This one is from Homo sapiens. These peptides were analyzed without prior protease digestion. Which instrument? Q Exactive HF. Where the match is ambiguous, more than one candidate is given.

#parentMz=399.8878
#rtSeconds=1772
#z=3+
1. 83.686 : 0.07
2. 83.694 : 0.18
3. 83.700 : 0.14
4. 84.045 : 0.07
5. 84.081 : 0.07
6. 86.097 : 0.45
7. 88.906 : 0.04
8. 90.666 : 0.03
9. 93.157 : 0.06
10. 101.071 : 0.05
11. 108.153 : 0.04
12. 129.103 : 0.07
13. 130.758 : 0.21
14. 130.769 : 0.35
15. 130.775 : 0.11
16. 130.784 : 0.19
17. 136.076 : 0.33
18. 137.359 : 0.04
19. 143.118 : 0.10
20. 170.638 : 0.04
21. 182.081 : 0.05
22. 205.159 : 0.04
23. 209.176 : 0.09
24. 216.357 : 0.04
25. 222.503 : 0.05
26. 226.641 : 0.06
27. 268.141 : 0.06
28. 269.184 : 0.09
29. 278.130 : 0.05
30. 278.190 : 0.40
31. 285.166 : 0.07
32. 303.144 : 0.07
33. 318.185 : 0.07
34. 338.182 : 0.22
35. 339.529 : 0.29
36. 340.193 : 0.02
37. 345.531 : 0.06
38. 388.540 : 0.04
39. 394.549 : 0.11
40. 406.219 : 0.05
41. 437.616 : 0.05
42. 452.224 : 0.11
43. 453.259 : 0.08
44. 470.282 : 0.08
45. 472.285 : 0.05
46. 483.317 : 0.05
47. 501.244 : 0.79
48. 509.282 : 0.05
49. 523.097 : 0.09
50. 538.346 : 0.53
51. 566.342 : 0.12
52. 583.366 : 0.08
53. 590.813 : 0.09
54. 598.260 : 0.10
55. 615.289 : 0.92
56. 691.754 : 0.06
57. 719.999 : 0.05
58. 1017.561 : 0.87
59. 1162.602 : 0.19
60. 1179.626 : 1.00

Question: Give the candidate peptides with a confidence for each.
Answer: QRKGLNYRY
Conf.: 0.99

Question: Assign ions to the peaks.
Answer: 84.045 (imm Q-NH3), 84.081 (imm K-NH3), 86.097 (imm L/I), 101.071 (a1), 136.076 (imm Y), 182.081 (y1), 226.641 (b4-H2O 2+), 268.141 (b2-NH3), 285.166 (b2), 338.182 (y2), 453.259 (b4-NH3), 470.282 (b4), 501.244 (y3), 566.342 (b5-NH3), 583.366 (b5), 598.260 (y4-NH3), 615.289 (y4)

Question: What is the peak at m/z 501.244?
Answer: The peak at m/z 501.244 is y3: the last 3 residues (YRY), charge 1+.

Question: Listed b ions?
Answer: b2, b4 and b5.